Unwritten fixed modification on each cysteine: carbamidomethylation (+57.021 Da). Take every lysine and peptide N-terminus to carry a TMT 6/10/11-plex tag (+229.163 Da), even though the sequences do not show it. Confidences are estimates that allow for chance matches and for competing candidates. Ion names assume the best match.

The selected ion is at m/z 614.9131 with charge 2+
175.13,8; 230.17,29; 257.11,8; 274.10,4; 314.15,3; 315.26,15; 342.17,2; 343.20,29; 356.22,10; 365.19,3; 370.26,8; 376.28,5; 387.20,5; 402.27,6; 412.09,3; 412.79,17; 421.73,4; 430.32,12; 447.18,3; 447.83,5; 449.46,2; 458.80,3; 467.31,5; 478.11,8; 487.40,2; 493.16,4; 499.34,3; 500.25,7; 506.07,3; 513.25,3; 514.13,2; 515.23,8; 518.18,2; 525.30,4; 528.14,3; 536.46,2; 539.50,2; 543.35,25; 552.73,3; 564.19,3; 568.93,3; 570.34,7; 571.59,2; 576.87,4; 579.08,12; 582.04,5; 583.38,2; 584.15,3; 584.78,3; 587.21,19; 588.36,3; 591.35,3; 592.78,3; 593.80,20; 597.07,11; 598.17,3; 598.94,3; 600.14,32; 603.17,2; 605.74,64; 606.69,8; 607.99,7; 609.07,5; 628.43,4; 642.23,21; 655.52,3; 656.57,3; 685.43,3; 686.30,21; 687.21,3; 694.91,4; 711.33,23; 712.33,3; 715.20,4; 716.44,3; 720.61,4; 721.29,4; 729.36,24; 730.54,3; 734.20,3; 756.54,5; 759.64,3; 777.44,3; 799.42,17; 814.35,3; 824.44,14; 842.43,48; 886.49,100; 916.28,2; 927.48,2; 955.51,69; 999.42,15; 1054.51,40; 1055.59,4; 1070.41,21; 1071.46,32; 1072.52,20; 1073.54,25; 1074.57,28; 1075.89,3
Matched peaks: y1 (175.13), y2 (274.10), a1 (315.26), b1 (343.20), y3 (387.20), a2 (402.27), b2-H2O (412.09), b2 (430.32), y4 (500.25), a3 (515.23), b3-H2O (525.30), b3 (543.35), y5 (587.21), y5+i (588.36), precursor-H2O^2 (605.74), b4 (642.23), y6 (686.30), y6+i (687.21), b5-H2O (711.33), b5-H2O+i (712.33), b5 (729.36), b5+i (730.54), y7 (799.42), b6-H2O (824.44), b6 (842.43), y8 (886.49), b7 (955.51), b8 (1054.51), b8+i (1055.59)
Top candidate: LSLVSLLVR (99%)
Elemental formula: C54[13C]4H106N13[15N]O14
Monoisotopic mass: 1227.8117 Da
Precursor mass error: -0.1 ppm
Intensity explained: 55%
Protein: RIKEN cDNA 2410002F23 gene (2410002F23Rik, Q3TE80)
Position in protein: 169-177
Precursor neutral mass: 1227.812 Da

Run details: The sample comes from Mus musculus. Proteolysis was carried out with trypsin. MS2 fragmentation method: CID. Fragment m/z values are accurate only to about 0.5.